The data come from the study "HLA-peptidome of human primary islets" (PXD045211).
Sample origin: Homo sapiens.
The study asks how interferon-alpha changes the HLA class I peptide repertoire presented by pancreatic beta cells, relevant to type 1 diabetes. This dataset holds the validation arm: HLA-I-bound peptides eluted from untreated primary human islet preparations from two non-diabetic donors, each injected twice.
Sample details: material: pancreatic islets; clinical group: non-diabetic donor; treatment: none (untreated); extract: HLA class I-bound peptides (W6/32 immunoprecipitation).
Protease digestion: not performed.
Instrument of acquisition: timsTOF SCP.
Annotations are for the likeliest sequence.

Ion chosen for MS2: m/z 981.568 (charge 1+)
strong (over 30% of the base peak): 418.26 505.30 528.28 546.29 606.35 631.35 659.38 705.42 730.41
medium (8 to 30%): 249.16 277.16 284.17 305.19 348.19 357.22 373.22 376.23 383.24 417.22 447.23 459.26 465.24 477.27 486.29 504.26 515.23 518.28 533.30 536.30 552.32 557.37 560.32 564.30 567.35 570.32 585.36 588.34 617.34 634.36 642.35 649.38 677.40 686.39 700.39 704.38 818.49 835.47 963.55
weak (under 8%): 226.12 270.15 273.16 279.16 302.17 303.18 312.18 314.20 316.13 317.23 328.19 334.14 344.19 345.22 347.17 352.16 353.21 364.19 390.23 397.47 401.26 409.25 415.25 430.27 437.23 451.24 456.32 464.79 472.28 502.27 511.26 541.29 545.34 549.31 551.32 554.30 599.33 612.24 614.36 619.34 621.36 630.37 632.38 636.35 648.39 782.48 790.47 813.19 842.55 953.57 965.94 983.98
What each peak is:
305.19	y3+ +ASK
418.26	y4+ +L
505.30	y5+ +S
606.35	y6+ +T
705.42	y7+ +V
818.49	y8+ +L
277.16	b2+ +YL
376.23	b3+ +V
477.27	b4+ +T
564.30	b5+ +S
677.40	b6+ +L
835.47	b8+ +AS
588.34	y6-H2O+
459.26	b4-H2O+
546.29	b5-H2O+
659.38	b6-H2O+
730.41	b7-H2O+
249.16	a2+
963.55	prec-H2O+
284.17	int. TSL-H2O
302.17	int. TSL
314.20	int. LVT
Call: YLVTSLASK [0.99]
Theoretical neutral mass: 980.5542 Da
Bonds covered: 7 of 8
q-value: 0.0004
Organism: Homo sapiens
Neutral mass: 980.561 Da
Order taken from the database: A7-S8